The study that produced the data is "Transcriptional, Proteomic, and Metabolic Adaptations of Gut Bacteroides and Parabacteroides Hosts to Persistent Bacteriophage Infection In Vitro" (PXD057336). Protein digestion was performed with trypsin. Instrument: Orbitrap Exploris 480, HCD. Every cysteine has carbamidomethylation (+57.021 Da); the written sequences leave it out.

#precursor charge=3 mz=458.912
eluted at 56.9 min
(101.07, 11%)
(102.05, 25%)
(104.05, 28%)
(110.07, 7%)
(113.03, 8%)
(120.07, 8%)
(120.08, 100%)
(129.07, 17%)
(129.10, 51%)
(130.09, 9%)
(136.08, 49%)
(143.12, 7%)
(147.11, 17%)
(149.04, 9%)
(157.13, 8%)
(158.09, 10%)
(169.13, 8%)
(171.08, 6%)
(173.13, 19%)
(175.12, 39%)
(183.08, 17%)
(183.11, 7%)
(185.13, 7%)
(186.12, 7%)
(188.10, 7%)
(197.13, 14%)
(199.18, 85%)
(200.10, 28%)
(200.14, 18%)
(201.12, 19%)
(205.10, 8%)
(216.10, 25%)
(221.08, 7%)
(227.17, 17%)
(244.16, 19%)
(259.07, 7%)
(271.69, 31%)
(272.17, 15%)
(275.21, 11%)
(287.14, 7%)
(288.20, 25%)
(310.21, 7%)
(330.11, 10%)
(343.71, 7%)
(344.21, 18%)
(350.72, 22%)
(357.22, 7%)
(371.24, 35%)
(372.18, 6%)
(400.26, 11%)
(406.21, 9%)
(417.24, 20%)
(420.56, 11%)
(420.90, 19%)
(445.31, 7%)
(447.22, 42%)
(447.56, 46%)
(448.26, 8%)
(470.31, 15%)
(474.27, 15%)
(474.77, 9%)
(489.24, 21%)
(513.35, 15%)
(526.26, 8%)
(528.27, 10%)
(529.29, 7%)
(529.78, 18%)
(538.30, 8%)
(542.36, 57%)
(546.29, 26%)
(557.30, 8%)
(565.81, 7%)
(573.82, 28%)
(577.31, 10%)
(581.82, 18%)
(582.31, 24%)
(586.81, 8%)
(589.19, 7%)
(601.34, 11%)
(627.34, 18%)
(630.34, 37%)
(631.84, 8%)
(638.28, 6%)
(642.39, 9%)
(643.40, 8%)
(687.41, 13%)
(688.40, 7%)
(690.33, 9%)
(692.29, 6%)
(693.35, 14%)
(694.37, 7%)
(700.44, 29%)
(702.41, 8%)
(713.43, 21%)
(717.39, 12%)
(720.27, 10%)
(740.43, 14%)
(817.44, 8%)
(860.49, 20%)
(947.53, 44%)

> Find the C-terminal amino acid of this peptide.
The residue is arginine (R).

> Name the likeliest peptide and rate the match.
GAKDPGFTMVPVR, very likely, 95%

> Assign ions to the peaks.
101.07	a2
104.05	imm M
120.08	b3-18(2+)
129.07	b2
158.09	y1-17
175.12	y1
186.12	y3(2+)
371.24	y3
372.18	b4
470.31	y4
526.26	b6
601.34	y5
702.41	y6

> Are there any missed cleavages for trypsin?
Yes, 1: after K3.

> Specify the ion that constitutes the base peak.
The peak at m/z 120.08 is the ion b3-18(2+), which here means the first 3 residues (GAK), charge 2+ after loss of water.

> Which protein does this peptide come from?
SsrA-binding protein (smpB, A0A4Q5H8Q6, Bacteroides intestinalis), residues 95 to 107.

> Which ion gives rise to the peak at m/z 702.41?
m/z 702.41, ion y6, the last 6 residues (TMVPVR), charge 1+.